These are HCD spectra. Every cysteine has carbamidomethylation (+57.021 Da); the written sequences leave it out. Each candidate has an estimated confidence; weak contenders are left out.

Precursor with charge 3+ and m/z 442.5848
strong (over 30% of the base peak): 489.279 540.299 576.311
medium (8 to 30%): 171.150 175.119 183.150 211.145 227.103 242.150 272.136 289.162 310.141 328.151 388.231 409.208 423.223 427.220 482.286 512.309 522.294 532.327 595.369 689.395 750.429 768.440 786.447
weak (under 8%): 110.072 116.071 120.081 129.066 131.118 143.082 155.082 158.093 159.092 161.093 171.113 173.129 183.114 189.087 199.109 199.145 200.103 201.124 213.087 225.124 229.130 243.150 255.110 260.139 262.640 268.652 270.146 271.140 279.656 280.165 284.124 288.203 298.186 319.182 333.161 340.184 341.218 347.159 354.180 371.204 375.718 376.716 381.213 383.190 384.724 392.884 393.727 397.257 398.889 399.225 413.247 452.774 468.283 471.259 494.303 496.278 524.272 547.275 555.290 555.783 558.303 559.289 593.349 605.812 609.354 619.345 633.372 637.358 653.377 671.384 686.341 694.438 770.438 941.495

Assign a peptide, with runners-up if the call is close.
IPETVPLSTVNR
Match probability: 0.99
Alternative assignments: n/a

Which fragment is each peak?
158.09 y1-NH3, 161.09 int. ST-CO, 173.13 int. TV-CO, 175.12 y1, 183.11 int. TV-H2O, 183.15 a2, 189.09 int. ST, 199.11 int. PE-CO, 201.12 int. TV, 211.15 b2, 227.10 int. PE, 272.14 y2-NH3, 279.66 y5-H2O++, 289.16 y2, 310.14 int. PET-H2O, 328.15 int. PET, 340.18 b3, 371.20 y3-NH3, 384.72 y7-H2O++, 388.23 y3, 393.73 y7++, 399.23 int. PLST, 423.22 b4-H2O, 427.22 int. PETV, 489.28 y4, 512.31 a5, 522.29 b5-H2O, 524.27 int. PETVP, 540.30 b5, 558.30 y10++, 559.29 y5-NH3, 576.31 y5, 619.35 b6-H2O, 637.36 b6, 671.38 y6-H2O, 689.40 y6, 768.44 y7-H2O, 786.45 y7

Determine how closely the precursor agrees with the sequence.
Error -1.9 ppm vs. calculated m/z 442.5856.

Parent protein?
3-ketoacyl-CoA thiolase, peroxisomal (ACAA1, P09110), residues 110 to 121.